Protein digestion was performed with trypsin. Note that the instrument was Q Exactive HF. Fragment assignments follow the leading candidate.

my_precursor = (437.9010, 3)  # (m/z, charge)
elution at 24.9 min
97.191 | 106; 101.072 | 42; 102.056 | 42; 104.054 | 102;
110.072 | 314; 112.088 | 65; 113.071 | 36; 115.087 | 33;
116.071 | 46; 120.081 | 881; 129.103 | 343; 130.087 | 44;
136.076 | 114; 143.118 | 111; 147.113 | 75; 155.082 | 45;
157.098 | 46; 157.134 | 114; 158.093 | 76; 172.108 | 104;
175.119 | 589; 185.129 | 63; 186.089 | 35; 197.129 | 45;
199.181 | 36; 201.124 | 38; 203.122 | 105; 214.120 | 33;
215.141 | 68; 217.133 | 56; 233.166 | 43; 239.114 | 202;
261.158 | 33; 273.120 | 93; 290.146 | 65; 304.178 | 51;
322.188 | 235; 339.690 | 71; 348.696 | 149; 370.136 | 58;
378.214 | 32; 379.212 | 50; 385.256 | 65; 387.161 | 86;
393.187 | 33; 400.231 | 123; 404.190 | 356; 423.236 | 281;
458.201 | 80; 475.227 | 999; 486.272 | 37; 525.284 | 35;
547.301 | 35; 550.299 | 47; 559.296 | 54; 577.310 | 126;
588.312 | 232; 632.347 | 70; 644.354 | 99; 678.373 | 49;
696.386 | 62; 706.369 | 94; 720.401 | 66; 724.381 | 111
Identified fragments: 175.119 [y_1]; 290.146 [y_2]; 404.190 [y_3]; 475.227 [y_4]; 588.312 [y_5]; 185.129 [b_2]; 322.188 [b_3]; 423.236 [b_4]; 577.310 [b_6]; 724.381 [b_7]; 158.093 [y_1-NH3]; 273.120 [y_2-NH3]; 387.161 [y_3-NH3]; 458.201 [y_4-NH3]; 304.178 [b_3-H2O]; 559.296 [b_6-H2O]; 706.369 [b_7-H2O]; 157.134 [a_2]; 696.386 [a_7]; 155.082 [internal PG]; 186.089 [internal AN]; 233.166 [internal FL-CO]; 239.114 [internal HT]; 261.158 [internal FL]; 393.187 [internal HTPG]; 486.272 [internal PGFLA]; 110.072 [immonium H]; 112.088 [immonium R-NH3]; 120.081 [immonium F]
Suggested sequence: AIHTPGFLANDR
Posterior probability: 99%
Also possible: none
Monoisotopic mass: 1310.6731 Da
Precursor error: +6.1 ppm
Share of listed intensity explained: 68%
Cleavages seen: 9 of 11
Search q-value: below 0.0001
Order not fixed by the main ion series: A1-I2, P5-G6